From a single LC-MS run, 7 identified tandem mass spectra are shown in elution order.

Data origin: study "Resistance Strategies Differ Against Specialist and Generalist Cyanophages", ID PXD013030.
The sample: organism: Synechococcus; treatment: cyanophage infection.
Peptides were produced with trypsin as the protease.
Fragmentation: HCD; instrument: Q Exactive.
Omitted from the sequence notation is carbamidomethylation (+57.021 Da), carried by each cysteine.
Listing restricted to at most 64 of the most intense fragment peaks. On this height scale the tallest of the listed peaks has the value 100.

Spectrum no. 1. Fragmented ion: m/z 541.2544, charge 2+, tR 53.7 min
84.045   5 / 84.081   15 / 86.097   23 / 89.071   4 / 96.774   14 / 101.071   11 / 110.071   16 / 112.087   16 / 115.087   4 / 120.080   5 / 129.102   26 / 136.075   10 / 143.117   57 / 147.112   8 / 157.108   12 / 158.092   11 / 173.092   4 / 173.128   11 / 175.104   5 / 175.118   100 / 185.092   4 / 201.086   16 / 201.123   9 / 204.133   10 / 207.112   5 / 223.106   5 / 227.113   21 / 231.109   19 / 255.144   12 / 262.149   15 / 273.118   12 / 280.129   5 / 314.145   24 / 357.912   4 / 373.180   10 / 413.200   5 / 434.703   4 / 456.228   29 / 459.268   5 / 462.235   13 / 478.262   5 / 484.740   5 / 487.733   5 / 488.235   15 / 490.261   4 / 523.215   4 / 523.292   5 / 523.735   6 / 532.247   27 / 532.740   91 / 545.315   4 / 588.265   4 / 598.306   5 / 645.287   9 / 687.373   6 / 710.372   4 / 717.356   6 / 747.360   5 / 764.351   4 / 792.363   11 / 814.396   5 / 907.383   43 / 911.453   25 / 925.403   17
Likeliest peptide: RSEGGTGFDR
Chance of being right: 0.99
What each peak is: y1+ at 175.118, y9+ at 925.403, b3+ at 373.180, b6+ at 588.265, b7+ at 645.287, b8+ at 792.363, b9+ at 907.383, y1-H2O+ at 157.108, y1-NH3+ at 158.092, y2-NH3+ at 273.118, b2-NH3+ at 227.113, b7-H2O++ at 314.145, parent-H2O++ at 532.247, parent-NH3++ at 532.740, immonium E-H2O at 84.045, immonium R-NH3 at 112.087, immonium F at 120.080

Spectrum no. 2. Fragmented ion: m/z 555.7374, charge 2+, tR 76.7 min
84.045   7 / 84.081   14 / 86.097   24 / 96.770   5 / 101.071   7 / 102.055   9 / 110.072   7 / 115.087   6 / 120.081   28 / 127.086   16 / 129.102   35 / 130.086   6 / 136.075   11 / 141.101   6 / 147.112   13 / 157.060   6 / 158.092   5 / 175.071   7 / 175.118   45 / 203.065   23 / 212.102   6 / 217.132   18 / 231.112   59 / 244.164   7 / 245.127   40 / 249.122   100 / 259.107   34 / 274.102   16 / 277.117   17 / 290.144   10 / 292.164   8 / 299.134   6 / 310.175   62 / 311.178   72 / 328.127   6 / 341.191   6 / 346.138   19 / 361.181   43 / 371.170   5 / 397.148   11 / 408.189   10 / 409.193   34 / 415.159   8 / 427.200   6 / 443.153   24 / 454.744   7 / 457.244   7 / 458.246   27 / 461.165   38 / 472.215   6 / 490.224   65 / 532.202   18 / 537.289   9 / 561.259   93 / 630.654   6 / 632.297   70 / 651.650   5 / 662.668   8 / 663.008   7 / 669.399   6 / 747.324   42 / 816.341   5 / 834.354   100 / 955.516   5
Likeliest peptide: EFSDAAEADR
Chance of being right: 0.99
What each peak is: y1+ at 175.118, y2+ at 290.144, y3+ at 361.181, y4+ at 490.224, y5+ at 561.259, y6+ at 632.297, y7+ at 747.324, y8+ at 834.354, b2+ at 277.117, y1-NH3+ at 158.092, y4-H2O+ at 472.215, y8-H2O+ at 816.341, b2-H2O+ at 259.107, b3-H2O+ at 346.138, b4-H2O+ at 461.165, b5-H2O+ at 532.202, a1+ at 102.055, a2+ at 249.122, int(SD-CO) at 175.071, int(SD) at 203.065, int(SDA) at 274.102, immonium E-H2O at 84.045, immonium F at 120.081

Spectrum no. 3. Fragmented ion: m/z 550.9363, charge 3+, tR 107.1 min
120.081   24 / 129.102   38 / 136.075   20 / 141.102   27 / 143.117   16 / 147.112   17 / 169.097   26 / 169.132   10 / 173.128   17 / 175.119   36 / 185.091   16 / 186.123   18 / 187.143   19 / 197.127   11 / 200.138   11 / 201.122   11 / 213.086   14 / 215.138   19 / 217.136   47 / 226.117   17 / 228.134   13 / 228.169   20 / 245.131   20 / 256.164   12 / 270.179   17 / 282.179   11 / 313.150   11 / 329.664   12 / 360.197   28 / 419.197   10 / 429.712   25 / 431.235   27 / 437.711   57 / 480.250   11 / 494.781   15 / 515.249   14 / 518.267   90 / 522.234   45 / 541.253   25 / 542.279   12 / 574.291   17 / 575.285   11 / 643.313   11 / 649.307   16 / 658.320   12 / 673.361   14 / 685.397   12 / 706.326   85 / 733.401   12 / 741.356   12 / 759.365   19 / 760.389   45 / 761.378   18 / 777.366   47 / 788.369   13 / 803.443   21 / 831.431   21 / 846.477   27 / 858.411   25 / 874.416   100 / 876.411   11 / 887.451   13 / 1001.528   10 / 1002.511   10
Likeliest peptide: MLTTQTTPAGMSAANR
Chance of being right: 0.99
What each peak is: y1+ at 175.119, y3+ at 360.197, y4+ at 431.235, y5+ at 518.267, y6+ at 649.307, y7+ at 706.326, y9+ at 874.416, y9++ at 437.711, y15++ at 760.389, b2+ at 245.131, b5+ at 575.285, b6-H2O+ at 658.320, b7-H2O+ at 759.365, a2+ at 217.136, int(PA-CO) at 141.102, int(PA) at 169.097, int(LT-CO) at 187.143, int(LT-H2O) at 197.127, int(LT) at 215.138, int(PAG) at 226.117

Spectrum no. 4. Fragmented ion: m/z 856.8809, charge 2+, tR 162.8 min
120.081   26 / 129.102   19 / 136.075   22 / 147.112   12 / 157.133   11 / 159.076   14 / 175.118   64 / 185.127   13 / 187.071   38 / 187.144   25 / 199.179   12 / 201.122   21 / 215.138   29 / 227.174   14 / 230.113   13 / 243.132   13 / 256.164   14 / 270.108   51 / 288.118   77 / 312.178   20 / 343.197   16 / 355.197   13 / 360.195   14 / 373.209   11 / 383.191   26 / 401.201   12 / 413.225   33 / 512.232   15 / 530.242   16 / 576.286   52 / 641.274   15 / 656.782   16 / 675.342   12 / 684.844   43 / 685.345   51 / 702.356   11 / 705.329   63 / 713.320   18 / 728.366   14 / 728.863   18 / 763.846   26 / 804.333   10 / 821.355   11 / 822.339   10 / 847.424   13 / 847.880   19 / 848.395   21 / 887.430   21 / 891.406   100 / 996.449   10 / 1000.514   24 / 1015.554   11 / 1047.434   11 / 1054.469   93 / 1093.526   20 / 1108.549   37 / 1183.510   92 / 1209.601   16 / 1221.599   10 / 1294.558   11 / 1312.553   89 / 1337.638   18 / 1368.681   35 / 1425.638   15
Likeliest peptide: GETLEEYWEYTHR
Chance of being right: 0.99
What each peak is: y1+ at 175.118, y2+ at 312.178, y3+ at 413.225, y4+ at 576.286, y5+ at 705.329, y6+ at 891.406, y7+ at 1054.469, y8+ at 1183.510, y9+ at 1312.553, y9++ at 656.782, y10+ at 1425.638, y10++ at 713.320, y11++ at 763.846, b2+ at 187.071, b3+ at 288.118, b4+ at 401.201, b5+ at 530.242, b3-H2O+ at 270.108, b4-H2O+ at 383.191, b5-H2O+ at 512.232, b6-H2O+ at 641.274, b7-H2O+ at 804.333, a2+ at 159.076, a4+ at 373.209, int(TL-CO) at 187.144, int(TL) at 215.138, int(LE) at 243.132, immonium Y at 136.075

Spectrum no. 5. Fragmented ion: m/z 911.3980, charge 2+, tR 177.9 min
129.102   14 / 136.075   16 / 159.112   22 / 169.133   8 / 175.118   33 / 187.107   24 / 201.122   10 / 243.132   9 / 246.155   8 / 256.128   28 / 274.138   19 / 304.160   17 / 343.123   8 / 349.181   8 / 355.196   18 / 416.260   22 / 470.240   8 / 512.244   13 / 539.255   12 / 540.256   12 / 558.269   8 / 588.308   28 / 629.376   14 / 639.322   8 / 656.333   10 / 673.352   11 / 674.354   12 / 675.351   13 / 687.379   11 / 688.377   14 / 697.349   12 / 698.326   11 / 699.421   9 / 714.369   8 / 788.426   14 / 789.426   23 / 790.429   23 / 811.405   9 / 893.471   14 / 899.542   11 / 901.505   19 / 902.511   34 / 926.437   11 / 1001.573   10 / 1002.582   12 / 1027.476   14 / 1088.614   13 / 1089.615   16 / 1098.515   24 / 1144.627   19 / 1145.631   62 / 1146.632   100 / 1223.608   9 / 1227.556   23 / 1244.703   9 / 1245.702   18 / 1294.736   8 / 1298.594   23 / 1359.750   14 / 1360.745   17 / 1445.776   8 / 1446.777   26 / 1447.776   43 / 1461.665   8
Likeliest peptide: DTGSYAEATDLWYSSR
Chance of being right: 0.99
What each peak is: y1+ at 175.118, y3+ at 349.181, y4+ at 512.244, y5+ at 698.326, y6+ at 811.405, y7+ at 926.437, y8+ at 1027.476, y9+ at 1098.515, y10+ at 1227.556, y11+ at 1298.594, y12+ at 1461.665, b4-H2O+ at 343.123, immonium Y at 136.075

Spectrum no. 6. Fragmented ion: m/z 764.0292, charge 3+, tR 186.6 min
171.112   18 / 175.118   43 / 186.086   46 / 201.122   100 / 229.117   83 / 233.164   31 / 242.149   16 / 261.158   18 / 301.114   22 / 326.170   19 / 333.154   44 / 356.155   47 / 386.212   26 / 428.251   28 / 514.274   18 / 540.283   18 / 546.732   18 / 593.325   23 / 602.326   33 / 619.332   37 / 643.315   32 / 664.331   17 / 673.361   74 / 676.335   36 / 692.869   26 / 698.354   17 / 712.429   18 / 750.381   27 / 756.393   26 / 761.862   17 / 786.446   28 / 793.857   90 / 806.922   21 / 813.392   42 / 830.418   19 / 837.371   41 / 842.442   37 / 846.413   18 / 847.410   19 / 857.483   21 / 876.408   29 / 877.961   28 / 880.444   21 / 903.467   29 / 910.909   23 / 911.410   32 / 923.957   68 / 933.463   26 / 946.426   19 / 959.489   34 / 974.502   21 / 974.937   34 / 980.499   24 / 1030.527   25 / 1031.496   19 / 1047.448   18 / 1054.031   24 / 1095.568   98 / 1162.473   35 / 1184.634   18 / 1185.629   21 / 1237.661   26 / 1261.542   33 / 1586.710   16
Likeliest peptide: DLLGAFSPEVVDSM(ox)DSAHVER
Chance of being right: 0.99
What each peak is: y1+ at 175.118, y4+ at 540.283, y6+ at 698.354, y7+ at 813.392, y9+ at 1047.448, y10+ at 1162.473, y11+ at 1261.542, y14+ at 1586.710, y14++ at 793.857, y15++ at 837.371, y16++ at 910.909, y17++ at 946.426, y18++ at 974.937, b2+ at 229.117, y14-CH4SO++ at 761.862, a2+ at 201.122, int(LGA) at 242.149, int(PEV) at 326.170, y16++ isotope at 911.410

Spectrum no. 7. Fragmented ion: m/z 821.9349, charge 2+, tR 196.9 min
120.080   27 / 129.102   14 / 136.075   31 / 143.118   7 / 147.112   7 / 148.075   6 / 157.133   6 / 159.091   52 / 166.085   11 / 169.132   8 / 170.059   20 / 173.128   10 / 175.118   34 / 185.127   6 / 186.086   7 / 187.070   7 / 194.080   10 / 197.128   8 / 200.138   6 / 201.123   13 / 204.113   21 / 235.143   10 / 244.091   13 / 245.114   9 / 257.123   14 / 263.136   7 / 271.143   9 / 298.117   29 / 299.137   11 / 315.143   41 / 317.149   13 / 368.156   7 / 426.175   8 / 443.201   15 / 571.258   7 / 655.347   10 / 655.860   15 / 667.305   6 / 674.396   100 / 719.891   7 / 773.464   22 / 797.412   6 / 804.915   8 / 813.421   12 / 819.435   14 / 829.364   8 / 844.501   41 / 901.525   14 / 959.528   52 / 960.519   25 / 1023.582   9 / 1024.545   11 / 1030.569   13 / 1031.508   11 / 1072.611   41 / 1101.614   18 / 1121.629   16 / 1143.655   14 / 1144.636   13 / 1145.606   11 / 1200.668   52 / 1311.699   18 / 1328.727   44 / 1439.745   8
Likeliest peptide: WQQGALDAVPAFIAR
Chance of being right: 0.99
What each peak is: y1+ at 175.118, y6+ at 674.396, y7+ at 773.464, y8+ at 844.501, y9+ at 959.528, y10+ at 1072.611, y11+ at 1143.655, y12+ at 1200.668, y13+ at 1328.727, b2+ at 315.143, b3+ at 443.201, b5+ at 571.258, y13-NH3+ at 1311.699, y13-H2O++ at 655.860, y14-H2O++ at 719.891, b2-NH3+ at 298.117, b3-NH3+ at 426.175, parent-NH3++ at 813.421, int(AL-CO) at 157.133, int(VP-CO) at 169.132, int(AL) at 185.127, int(QG) at 186.086, int(DA) at 187.070, int(VP) at 197.128, int(QQ) at 257.123, immonium F at 120.080, immonium W at 159.091